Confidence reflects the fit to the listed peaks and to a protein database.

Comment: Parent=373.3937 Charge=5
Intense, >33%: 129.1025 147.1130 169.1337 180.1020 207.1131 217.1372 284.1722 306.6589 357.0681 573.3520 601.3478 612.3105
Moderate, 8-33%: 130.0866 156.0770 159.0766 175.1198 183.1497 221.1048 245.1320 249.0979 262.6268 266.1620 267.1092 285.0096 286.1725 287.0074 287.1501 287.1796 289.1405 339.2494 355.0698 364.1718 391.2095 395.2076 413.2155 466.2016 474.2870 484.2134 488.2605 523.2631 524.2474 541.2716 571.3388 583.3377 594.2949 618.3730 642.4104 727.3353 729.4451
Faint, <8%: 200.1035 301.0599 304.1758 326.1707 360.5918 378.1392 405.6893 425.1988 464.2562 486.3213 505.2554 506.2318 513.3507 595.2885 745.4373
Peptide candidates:
1. LM[+15.9949]SFRPIKM[+15.9949]DAQEHK, probability 0.95
Formula: C80H131N23O24S2; Intensity explained: 47%; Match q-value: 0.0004; Protein match: Beta-crystallin B1 (CRYBB1, P53674); Protein positions: 136-150; Species: Homo sapiens
Peaks accounted for: 147.1130 (y1), 284.1722 (y2), 413.2155 (y3), 207.1131 (y3 2+), 541.2716 (y4), 612.3105 (y5), 306.6589 (y5 2+), 727.3353 (y6), 364.1718 (y6 2+), 326.1707 (b5 2+), 129.1025 (y1-H2O), 130.0866 (y1-NH3), 266.1620 (y2-H2O), 395.2076 (y3-H2O), 523.2631 (y4-H2O), 524.2474 (y4-NH3), 262.6268 (y4-NH3 2+), 594.2949 (y5-H2O), 595.2885 (y5-NH3), 360.5918 (p-CH4SO 5+), 391.2095 (internal SFR), 466.2016 (internal AQEH), 488.2605 (internal SFRP)

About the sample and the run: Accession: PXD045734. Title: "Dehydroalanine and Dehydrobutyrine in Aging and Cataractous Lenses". Source species: Homo sapiens. Sample conditions: material: lens fiber cells; extract: urea-soluble fraction; lens region: inner nucleus. The protease used was trypsin. The mass spectrometer used was Q Exactive, with HCD as the fragmentation method.